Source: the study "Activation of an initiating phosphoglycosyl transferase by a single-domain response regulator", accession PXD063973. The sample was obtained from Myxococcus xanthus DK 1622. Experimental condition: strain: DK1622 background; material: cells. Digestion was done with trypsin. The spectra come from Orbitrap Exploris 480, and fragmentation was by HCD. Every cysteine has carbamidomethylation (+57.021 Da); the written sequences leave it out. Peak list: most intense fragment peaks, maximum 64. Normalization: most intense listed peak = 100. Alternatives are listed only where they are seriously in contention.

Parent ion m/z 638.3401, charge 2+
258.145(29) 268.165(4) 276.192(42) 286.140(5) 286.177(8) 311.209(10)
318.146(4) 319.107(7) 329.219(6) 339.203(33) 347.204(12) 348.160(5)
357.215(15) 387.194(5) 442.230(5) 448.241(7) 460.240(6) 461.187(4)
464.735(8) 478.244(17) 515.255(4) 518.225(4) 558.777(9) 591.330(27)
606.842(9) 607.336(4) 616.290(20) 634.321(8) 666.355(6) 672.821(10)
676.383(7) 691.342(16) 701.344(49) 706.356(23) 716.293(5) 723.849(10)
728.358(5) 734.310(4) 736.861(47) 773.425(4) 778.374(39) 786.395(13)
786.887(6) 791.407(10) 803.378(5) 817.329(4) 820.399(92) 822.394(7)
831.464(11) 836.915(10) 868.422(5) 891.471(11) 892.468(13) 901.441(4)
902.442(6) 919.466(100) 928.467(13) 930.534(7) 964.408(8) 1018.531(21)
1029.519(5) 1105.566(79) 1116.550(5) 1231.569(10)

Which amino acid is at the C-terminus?
Arginine, i.e. R.

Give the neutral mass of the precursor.
That works out to 1274.666 Da: (m/z − 1.00728) × 2.

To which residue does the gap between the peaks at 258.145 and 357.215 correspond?
The difference is 99.070, which corresponds to valine (V), residue mass 99.068.

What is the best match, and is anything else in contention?
AVSVVNDLMTAR
Certainty: secure

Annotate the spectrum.
258.145 b3, 268.165 int(VSV-H2O), 286.177 int(VSV), 329.219 a4, 339.203 b4-H2O, 347.204 y3, 357.215 b4, 442.230 int(VNDL), 460.240 y8^2, 478.244 y4, 591.330 y5, 706.356 y6, 803.378 y7-NH3, 820.399 y7, 902.442 y8-NH3, 919.466 y8, 1018.531 y9, 1105.566 y10
Probable second peptide in the scan: VADTMESFTVAGIDSTHDEMLRK (4+, m/z 639.05): 286.140 b3, 518.225 b5, 676.383 y5, 791.407 y6, 928.467 y7, 1029.519 y8, 1116.550 y9, 1231.569 y10